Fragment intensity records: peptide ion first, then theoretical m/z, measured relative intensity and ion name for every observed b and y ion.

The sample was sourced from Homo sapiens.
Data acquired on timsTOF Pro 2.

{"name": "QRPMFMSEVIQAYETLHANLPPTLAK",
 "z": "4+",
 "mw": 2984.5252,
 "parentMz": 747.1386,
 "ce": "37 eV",
 "m_z": [331.234, 529.334, 626.387, 638.375, 660.329, 702.896, 784.428, 791.369, 819.946, 853.514, 883.975, 924.551, 940.517, 990.052, 1007.444, 1106.512, 1180.580],
 "y": [54, 29, 100, 70, 13, 26, 40, 57, 35, 40, 55, 24, 67, 40, 85, 27, 29],
 "annotation": ["y3", "y5", "y6", "y12 2+", "b5", "y13 2+", "y14 2+", "b6", "y15 2+", "y8", "y16 2+", "y9", "y17 2+", "y18 2+", "b8", "b9", "b20 2+"]}

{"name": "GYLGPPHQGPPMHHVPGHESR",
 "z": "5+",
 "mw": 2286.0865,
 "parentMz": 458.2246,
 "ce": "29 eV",
 "m_z": [221.092, 262.151, 391.194, 528.253, 528.260, 585.274, 642.307, 682.327, 690.833, 719.344, 781.395, 851.903, 900.429, 918.454, 1055.513],
 "y": [50, 48, 100, 49, 62, 63, 43, 96, 44, 72, 63, 68, 8, 98, 92],
 "annotation": ["b2", "y2", "y3", "y4", "y9 2+", "y5", "y11 2+", "y6", "y12 2+", "y13 2+", "y7", "y15 2+", "y16 2+", "y8", "y9"]}

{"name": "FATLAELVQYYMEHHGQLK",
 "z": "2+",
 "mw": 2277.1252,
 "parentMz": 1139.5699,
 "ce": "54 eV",
 "m_z": [320.160, 433.245, 445.277, 504.282, 582.336, 633.324, 719.395, 746.408, 845.477, 848.437, 973.535, 979.478, 1136.599, 1142.541, 1532.731],
 "y": [52, 38, 51, 65, 100, 65, 59, 75, 39, 41, 56, 77, 57, 35, 63],
 "annotation": ["b3", "b4", "y4", "b5", "y5", "b6", "y6", "b7", "b8", "y7", "b9", "y8", "b10", "y9", "y12"]}

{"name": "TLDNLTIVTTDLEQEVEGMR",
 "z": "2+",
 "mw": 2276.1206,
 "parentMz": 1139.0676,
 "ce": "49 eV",
 "m_z": [363.181, 444.209, 492.223, 557.293, 658.341, 720.334, 771.425, 848.393, 870.493, 971.541, 977.436, 1187.615, 1205.547, 1300.699, 1306.594, 1407.642, 1506.710, 1557.801, 1619.795],
 "y": [100, 49, 40, 38, 40, 34, 44, 28, 88, 22, 26, 35, 39, 33, 40, 78, 6, 35, 44],
 "annotation": ["y3", "b4", "y4", "b5", "b6", "y6", "b7", "y7", "b8", "b9", "y8", "b11", "y10", "b12", "y11", "y12", "y13", "b14", "y14"]}

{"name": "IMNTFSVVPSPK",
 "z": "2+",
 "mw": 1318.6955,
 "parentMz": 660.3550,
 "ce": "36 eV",
 "m_z": [428.250, 527.319, 626.387, 713.419, 860.488, 1076.544, 1206.619],
 "y": [100, 36, 46, 81, 32, 32, 37],
 "annotation": ["y4", "y5", "y6", "y7", "y8", "b10", "y11"]}

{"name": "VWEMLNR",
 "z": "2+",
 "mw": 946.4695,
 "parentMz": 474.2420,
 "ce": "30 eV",
 "m_z": [402.246, 415.198, 533.286, 662.329, 848.408],
 "y": [24, 18, 89, 100, 38],
 "annotation": ["y3", "b3", "y4", "y5", "y6"]}